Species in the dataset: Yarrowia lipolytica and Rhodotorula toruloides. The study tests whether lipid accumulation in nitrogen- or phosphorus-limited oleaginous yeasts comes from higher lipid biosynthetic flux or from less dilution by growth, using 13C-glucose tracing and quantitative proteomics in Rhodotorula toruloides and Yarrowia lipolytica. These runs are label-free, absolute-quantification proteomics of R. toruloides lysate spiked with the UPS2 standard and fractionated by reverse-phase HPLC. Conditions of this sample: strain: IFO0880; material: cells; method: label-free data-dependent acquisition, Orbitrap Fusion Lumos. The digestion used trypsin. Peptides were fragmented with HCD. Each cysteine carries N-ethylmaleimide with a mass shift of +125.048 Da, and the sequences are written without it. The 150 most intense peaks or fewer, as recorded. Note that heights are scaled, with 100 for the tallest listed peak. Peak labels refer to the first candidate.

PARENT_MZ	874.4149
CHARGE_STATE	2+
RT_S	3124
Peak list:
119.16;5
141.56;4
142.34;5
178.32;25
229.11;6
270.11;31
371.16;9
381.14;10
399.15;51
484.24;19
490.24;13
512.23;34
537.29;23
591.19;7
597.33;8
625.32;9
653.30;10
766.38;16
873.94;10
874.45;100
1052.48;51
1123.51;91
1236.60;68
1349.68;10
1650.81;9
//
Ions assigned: y5 = 490.24, y6 = 653.30, y7 = 766.38, y10 = 1052.48, y11 = 1123.51, y12 = 1236.60, y13 = 1349.68, b3 = 270.11, b4 = 399.15, b5 = 512.23, b6 = 625.32, b4-18 = 381.14, a4 = 371.16, a5 = 484.24, a6 = 597.33
Peptide matches:
- PGDEIIAGNDLYGGSNR, 99%
Mods: none; Elemental formula: C73H114N22O28; Precursor error: -1.2 ppm; Intensity explained: 69%; Cleavages seen: 8 of 16